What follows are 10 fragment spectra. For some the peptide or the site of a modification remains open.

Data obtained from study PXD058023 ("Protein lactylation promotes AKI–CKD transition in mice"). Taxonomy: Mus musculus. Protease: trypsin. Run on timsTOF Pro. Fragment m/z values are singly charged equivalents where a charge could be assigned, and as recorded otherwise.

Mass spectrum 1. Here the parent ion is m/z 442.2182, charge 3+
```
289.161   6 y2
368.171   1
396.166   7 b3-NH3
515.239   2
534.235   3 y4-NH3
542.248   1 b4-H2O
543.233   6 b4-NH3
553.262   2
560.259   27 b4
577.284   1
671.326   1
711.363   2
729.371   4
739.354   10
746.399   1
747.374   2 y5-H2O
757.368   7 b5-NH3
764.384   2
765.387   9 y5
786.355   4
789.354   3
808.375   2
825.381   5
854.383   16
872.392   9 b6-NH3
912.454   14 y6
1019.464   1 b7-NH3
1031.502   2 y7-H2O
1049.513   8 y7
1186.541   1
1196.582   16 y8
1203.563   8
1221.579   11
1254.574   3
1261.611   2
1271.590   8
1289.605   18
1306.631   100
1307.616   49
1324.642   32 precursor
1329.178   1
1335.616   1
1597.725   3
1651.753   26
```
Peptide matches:
1) QFHFK(hib)DFNR: 90%
PTMs: hydroxyisobutyrylation on K5
Formula: C62H85N17O16
Calculated mass: 1323.6360 Da
Bond coverage: 5 of 8
Protein match: Pterin-4-alpha-carbinolamine dehydratase (Pcbd1, P61458)

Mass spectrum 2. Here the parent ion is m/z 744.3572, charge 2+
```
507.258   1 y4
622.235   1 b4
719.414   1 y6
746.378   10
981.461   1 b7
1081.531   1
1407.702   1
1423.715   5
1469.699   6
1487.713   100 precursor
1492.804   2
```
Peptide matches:
1) EW(diox)HHFLVVNM(ox)K: 35%
2) other: 65%

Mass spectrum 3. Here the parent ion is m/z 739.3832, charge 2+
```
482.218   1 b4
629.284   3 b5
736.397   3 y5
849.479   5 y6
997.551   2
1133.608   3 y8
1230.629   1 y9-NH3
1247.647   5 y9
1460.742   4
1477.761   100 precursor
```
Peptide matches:
1) MVNHFIAEFK(hib)R: 85%
2) other: 15%
PTMs: hydroxyisobutyrylation on K10
Formula: C68H104N18O17S
Calculated mass: 1476.7548 Da
Bond coverage: 5 of 10
Protein match: Heat shock cognate 71 kDa protein (Hspa8, P63017)

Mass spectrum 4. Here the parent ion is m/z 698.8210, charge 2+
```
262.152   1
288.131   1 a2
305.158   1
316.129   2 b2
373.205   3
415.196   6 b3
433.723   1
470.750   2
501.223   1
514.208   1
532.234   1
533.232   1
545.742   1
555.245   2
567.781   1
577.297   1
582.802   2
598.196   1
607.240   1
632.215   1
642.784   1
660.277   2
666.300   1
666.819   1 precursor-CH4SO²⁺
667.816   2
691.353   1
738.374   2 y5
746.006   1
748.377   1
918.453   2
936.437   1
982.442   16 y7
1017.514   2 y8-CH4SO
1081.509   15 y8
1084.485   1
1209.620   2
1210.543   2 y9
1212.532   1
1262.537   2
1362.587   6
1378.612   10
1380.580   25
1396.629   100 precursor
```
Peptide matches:
1) WEVDEM(ox)K(hib)ETK: 25%
2) WEVDEM(ox)KETK(hib): 15%
3) other: 60%

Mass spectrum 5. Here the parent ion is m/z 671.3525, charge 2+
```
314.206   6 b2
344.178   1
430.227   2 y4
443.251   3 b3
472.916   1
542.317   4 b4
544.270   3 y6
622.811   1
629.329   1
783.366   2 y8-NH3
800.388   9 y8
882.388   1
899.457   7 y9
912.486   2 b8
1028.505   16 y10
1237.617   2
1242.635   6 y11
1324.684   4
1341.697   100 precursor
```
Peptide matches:
1) VK(hib)EVQQGGPADK: 90%
PTMs: hydroxyisobutyrylation on K2
Formula: C57H96N16O21
Calculated mass: 1340.6936 Da
Bond coverage: 6 of 11
Protein match: Na(+)/H(+) exchange regulatory cofactor NHE-RF3 (Pdzk1, Q9JIL4)

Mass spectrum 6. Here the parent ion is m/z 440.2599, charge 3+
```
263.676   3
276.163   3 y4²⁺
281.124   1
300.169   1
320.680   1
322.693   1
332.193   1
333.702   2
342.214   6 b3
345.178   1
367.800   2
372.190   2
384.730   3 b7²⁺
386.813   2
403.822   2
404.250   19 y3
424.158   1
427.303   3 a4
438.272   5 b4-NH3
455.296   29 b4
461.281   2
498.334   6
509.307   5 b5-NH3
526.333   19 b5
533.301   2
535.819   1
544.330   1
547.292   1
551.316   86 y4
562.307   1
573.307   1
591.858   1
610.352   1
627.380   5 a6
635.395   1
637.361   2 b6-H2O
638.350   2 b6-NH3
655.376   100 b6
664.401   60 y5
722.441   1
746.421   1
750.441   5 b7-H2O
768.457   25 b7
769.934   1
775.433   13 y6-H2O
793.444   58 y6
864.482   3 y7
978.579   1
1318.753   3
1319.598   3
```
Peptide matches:
1) KVNLAELFK(lac)GK: 85%
2) other: 15%
PTMs: lactylation on K9
Formula: C61H103N15O17
Calculated mass: 1317.7656 Da
Bond coverage: 6 of 10
Protein match: Peroxiredoxin-5, mitochondrial (Prdx5, P99029)

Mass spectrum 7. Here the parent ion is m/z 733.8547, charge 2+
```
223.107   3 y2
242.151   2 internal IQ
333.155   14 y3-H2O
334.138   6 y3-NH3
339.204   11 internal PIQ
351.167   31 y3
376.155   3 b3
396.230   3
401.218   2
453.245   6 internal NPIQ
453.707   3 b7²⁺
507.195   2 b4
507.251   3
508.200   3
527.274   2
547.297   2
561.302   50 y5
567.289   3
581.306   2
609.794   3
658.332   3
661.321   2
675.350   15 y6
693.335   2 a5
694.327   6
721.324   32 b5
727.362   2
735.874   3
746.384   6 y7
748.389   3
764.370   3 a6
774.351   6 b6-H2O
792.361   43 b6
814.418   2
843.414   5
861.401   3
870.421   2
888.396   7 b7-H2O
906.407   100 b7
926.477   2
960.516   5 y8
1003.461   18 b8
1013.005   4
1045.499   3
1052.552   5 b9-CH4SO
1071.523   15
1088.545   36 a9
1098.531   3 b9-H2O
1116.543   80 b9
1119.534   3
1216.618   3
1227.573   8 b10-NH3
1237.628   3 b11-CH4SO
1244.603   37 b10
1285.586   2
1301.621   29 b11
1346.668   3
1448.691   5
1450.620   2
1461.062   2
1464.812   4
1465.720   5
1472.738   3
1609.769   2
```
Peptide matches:
1) M(ox)LDMK(hib)ANPIQGF: 85%
2) other: 15%
PTMs: oxidation on M1 and hydroxyisobutyrylation on K5
Formula: C64H103N15O20S2
Calculated mass: 1465.6945 Da
Bond coverage: 9 of 11
Protein match: Cytochrome c oxidase subunit 4 isoform 1, mitochondrial (Cox4i1, P19783)

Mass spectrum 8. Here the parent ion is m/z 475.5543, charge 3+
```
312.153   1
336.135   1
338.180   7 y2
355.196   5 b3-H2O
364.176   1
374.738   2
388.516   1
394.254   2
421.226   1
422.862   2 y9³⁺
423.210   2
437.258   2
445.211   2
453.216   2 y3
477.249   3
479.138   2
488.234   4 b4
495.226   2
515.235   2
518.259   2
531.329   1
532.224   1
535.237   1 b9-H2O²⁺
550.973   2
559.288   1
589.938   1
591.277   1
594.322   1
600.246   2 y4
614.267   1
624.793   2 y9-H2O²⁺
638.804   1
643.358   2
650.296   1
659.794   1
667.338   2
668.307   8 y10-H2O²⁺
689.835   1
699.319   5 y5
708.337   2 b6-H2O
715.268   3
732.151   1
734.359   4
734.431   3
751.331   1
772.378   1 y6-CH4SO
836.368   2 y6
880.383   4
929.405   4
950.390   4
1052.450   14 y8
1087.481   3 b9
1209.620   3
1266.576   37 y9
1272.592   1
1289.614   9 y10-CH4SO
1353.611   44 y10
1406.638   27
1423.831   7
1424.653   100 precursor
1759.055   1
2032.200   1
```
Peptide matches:
1) ASK(hib)DTHVM(ox)DYR: 90%
PTMs: hydroxyisobutyrylation on K3 and oxidation on M8
Formula: C59H93N17O22S
Calculated mass: 1423.6402 Da
Bond coverage: 9 of 10
Protein match: Proteasome activator complex subunit 2 (Psme2, P97372)

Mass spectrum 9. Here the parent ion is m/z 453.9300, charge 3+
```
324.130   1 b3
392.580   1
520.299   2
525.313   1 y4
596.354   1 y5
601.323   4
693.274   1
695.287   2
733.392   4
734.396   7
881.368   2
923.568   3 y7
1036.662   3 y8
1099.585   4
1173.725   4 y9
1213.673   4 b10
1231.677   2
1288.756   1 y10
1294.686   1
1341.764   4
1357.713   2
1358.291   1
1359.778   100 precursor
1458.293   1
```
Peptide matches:
1) ADHLLK(hib)AHLQK: 40%
2) other: 60%

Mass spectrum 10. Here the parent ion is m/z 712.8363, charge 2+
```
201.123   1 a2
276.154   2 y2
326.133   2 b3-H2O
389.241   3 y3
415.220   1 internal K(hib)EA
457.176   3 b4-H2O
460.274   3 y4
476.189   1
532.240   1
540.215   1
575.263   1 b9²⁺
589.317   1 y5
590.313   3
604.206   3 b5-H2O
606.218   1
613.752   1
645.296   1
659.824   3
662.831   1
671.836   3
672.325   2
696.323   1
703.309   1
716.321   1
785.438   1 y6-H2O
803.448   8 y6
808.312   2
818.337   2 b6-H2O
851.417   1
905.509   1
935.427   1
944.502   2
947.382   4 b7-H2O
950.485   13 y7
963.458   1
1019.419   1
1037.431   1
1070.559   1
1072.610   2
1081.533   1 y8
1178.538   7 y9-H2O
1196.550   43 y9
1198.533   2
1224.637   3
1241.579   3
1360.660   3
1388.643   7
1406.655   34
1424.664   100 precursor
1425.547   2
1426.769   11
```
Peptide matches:
1) EVDMM(ox)K(hib)EALEK: 90%
PTMs: oxidation on M5 and hydroxyisobutyrylation on K6
Formula: C59H101N13O23S2
Calculated mass: 1423.6575 Da
Bond coverage: 8 of 10
Protein match: N(G),N(G)-dimethylarginine dimethylaminohydrolase 1 (Ddah1, Q9CWS0)